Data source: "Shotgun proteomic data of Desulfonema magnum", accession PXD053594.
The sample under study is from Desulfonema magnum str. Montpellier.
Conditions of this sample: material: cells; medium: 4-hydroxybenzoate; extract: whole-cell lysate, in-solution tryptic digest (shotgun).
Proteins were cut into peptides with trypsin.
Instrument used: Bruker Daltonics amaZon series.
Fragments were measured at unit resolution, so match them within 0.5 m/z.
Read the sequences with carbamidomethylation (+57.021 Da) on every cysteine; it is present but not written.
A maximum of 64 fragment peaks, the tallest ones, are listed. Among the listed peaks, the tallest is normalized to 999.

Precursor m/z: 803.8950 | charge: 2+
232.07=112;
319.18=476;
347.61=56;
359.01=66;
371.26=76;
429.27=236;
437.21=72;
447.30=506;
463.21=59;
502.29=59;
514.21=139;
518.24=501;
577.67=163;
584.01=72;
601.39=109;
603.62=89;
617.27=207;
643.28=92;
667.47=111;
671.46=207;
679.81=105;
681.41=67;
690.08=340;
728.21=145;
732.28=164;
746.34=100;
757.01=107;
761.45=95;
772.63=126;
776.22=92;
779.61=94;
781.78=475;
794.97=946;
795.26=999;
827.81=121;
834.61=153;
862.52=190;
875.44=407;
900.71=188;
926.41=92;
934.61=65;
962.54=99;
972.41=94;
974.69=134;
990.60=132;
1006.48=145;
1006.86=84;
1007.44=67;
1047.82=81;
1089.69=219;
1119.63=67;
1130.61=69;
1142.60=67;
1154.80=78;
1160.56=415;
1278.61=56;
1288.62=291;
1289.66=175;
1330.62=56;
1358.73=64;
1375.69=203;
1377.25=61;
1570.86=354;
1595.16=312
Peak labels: 232.07 is y2, 319.18 is y3, 447.30 is y4, 518.24 is y5, 617.27 is y6, 746.34 is y7, 875.44 is y8, 1006.48 is y9, 1119.63 is y10, 690.08 is y13(2+), 601.39 is b6, 732.28 is b7, 1160.56 is b11, 1288.62 is b12, 1375.69 is b13, 972.41 is b9-H2O, 1142.60 is b11-H2O, 1358.73 is b13-NH3, 429.27 is y4-H2O or y8-H2O(2+), 795.26 is p-H2O(2+), 1289.66 is b12+i
Peptide call: EVMGALMEEVAQSGR (very high, 99%)
Molecular formula: C65H111N19O24S2
Precursor mass error: +16.4 ppm
Intensity explained: 48%
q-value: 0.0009
From protein: Cyclic nucleotide-binding domain-containing protein (dnm_034430, A0A975BL31)
Residues: 173-187
Order not fixed by the main ion series: E1-V2, M3-A5, G14-R15